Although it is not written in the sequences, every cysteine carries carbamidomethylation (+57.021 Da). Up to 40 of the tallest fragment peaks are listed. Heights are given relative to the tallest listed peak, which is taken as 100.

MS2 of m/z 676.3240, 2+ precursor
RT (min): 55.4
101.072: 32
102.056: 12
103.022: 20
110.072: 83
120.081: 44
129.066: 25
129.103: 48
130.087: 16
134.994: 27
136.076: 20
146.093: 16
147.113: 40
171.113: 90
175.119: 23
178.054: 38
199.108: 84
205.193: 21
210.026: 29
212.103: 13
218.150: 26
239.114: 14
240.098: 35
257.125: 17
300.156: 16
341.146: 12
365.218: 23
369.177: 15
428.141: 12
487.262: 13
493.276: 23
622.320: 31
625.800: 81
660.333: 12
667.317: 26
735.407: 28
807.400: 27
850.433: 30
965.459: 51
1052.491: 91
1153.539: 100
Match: TPTSDDLEQFAK
Estimated confidence: 99%
Could also be: none close
Modifications: none
Calculated monoisotopic mass: 1350.6303 Da
Backbone bonds with an ion: 11 of 11
Residues the ladder does not order: none
Peaks accounted for:
1153.539 y10
1052.491 y9
171.113 a2
199.108 b2
625.800 y11++
965.459 y8
129.103 y1-H2O
120.081 immonium F
147.113 y1
101.072 immonium Q
622.320 y5
850.433 y7
735.407 y6
667.317 precursor-H2O++
218.150 y2
493.276 y4
365.218 y3
130.087 y1-NH3
300.156 b3
369.177 b4-H2O
102.056 immonium E

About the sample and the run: Taxonomy: Homo sapiens. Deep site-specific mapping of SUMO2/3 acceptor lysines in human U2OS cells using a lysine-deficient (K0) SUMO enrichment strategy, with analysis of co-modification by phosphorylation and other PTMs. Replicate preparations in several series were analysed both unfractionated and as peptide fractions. Experimental condition: strain: U2OS; material: cells; method: Q Exactive HF. The technique used to fragment the peptides was HCD.